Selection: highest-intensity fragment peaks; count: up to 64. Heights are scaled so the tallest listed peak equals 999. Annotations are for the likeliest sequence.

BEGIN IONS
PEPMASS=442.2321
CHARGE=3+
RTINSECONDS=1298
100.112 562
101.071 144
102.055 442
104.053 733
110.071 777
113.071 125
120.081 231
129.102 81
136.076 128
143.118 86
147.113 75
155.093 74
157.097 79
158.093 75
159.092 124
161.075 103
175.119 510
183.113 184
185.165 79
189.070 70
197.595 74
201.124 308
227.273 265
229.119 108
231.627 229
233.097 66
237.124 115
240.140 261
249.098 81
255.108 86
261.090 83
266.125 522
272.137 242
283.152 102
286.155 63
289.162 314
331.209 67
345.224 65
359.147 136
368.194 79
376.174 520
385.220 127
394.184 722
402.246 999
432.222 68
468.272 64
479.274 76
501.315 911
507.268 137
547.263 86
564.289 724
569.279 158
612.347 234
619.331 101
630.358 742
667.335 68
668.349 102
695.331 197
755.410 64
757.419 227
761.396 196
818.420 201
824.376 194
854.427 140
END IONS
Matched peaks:
  101.071 immonium Q
  102.055 immonium E
  104.053 immonium M
  110.071 immonium H
  158.093 y1-17
  161.075 internal-GM-28
  175.119 y1
  189.070 internal-GM
  197.595 b3(2+)
  201.124 internal-EV-28
  229.119 internal-EV
  233.097 internal-ME-28
  249.098 b2-17
  261.090 internal-ME
  266.125 b2
  272.137 y2-17
  289.162 y2
  376.174 b3-18
  385.220 y3-17
  394.184 b3
  402.246 y3
  479.274 a4
  501.315 y4
  507.268 b4
  547.263 b5-17
  564.289 b5
  612.347 y5-18
  630.358 y5
  667.335 a6
  695.331 b6
  761.396 y6
  818.420 y7
  824.376 b7
ID: HQQIGMEVLNR - confident
Chemical formula: C55H93N19O17S
Monoisotopic mass: 1323.6718 Da
Precursor mass error: +2.0 ppm
Backbone bonds with an ion: 9 of 10
Precursor neutral mass: 1323.674 Da
Specificity: one end was not made by the enzyme

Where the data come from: The protease here was trypsin. The data were collected using HCD fragmentation.